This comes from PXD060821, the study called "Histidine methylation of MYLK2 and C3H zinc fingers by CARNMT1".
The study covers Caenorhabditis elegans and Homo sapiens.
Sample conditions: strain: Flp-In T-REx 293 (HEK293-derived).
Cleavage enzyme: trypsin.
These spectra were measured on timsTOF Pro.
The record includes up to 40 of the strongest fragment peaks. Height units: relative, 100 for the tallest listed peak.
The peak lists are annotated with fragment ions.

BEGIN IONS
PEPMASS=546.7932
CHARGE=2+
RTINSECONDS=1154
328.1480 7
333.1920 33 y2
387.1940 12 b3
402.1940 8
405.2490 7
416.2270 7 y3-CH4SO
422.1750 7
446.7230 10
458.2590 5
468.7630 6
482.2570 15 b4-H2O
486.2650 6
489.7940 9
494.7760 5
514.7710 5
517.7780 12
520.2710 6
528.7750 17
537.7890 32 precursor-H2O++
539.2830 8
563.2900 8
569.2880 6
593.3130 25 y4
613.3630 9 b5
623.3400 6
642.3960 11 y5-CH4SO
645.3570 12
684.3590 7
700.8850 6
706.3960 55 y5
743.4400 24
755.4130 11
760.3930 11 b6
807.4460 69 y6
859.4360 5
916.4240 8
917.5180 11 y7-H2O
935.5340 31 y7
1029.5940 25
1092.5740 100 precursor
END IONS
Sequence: [+42.0106]-DKTIIM[+15.9949]WK
ID confidence: 90%
Theoretical neutral mass: 1091.5685 Da; Explained intensity: 64%; Bonds covered: 6 of 7; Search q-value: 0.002; Protein: Small ribosomal subunit protein RACK1 (RACK1, P63244); Position in protein: 37-44